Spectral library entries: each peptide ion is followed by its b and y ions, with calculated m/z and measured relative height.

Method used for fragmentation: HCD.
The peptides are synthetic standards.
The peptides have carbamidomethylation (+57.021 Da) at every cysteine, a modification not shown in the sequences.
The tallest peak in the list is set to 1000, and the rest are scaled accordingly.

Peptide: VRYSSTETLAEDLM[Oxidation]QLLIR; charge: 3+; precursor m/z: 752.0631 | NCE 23
175.1190[1000] y1
256.1768[9] b2
288.2030[733] y2
321.7185[8] y5^2
395.2362[96] y6^2
401.2871[682] y3
412.2009[8] b7^2
419.2401[7] b3
451.7782[80] y7^2
462.7247[162] b8^2
506.2722[20] b4
509.2917[73] y8^2
514.3712[208] y4
519.2667[246] b9^2
554.7853[353] b10^2
573.8130[130] y9^2
593.3042[8] b5
609.3315[150] y10^2
619.3066[175] b11^2
642.4297[321] y5
665.8736[62] y11^2
676.8201[380] b12^2
694.3519[32] b6
716.3974[30] y12^2
733.3621[158] b13^2
789.4651[437] y6
806.8798[149] b14^2
823.3945[121] b7
870.9091[238] b15^2
902.5492[175] y7
924.4421[274] b8
927.4511[469] b16^2
983.9932[415] b17^2
1017.5761[349] y8
1037.5262[256] b9
1040.5352[265] b18^2
1108.5634[155] b10
1146.6188[338] y9
1217.6559[266] y10
1237.6060[72] b11
1330.7399[20] y11
1352.6328[74] b12
1465.7169[32] b13

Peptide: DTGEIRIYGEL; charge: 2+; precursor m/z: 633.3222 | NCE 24
132.1019[935] y1
217.0819[951] b2
261.1445[173] y2
274.1034[71] b3
318.1660[561] y3
336.6692[8] b6^2
393.2112[20] b7^2
403.1460[641] b4
474.7429[98] b8^2
481.2293[410] y4
496.7742[12] y8^2
503.2536[124] b9^2
516.2300[166] b5
525.2849[131] y9^2
567.7749[697] b10^2
575.8088[71] y10^2
594.3134[124] y5
672.3311[258] b6
750.4145[589] y6
785.4152[627] b7
863.4985[645] y7
948.4785[1000] b8
992.5411[127] y8
1005.5000[392] b9
1049.5626[940] y9
1134.5426[756] b10

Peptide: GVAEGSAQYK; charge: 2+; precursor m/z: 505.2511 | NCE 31
147.1128[339] y1
157.0972[616] b2
228.1343[311] b3
310.1761[97] y2
357.1768[63] b4
427.2061[124] y8^2
438.2347[67] y3
509.2718[128] y4
596.3038[213] y5
653.3253[989] y6
782.3679[490] y7
853.4050[1000] y8

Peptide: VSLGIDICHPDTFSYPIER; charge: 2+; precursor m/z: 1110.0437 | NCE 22
175.1190[206] y1
304.1616[44] y2
514.2984[415] y4
585.3243[207] b6
677.3617[70] y5
698.4083[94] b7
764.3937[114] y6
817.8852[264] y13^2
858.4390[93] b8
875.3987[194] y14^2
911.4622[83] y7
931.9407[75] y15^2
960.4515[234] y16^2
995.4979[751] b9
1012.5098[268] y8
1016.9935[148] y17^2
1060.5095[84] y18^2
1092.5507[142] b10
1207.5776[253] b11
1224.5895[1000] y10
1361.6484[310] y11
1455.6937[79] b13
1521.6791[273] y12
1634.7632[108] y13
1705.7891[151] b15

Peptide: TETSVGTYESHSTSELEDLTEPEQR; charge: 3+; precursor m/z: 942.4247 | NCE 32
231.0975[499] b2
303.1775[126] y2
332.1452[122] b3
529.2729[1000] y4
658.3155[176] y5
759.3632[622] y6
872.4472[349] y7
987.4742[326] y8
1116.5167[374] y9
1154.5142[336] y20^2
1247.5645[144] y22^2
1358.6434[93] y11

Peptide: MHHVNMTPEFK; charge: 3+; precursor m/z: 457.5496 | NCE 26
147.1128[243] y1
260.6419[194] y4^2
269.1067[93] b2
294.1812[515] y2
310.1421[491] b5^2
375.6624[159] b6^2
406.1656[238] b3
426.1862[324] b7^2
505.2340[73] b4
520.2766[1000] y4
619.2769[216] b5
620.3006[224] y10^2
621.3243[236] y5
750.3174[145] b6
752.3647[93] y6
851.3651[69] b7
866.4077[72] y7
1077.4604[45] b9

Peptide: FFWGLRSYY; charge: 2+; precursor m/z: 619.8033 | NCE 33
182.0812[71] y1
295.1441[102] b2
345.1445[9] y2
472.7349[24] y7^2
481.2234[6] b3
538.2449[23] b4
546.2691[7] y8^2
588.2776[53] y4
701.3617[67] y5
758.3832[619] y6
807.4301[21] b6
894.4621[22] b7
944.4625[1000] y7
1057.5254[21] b8
1091.5309[88] y8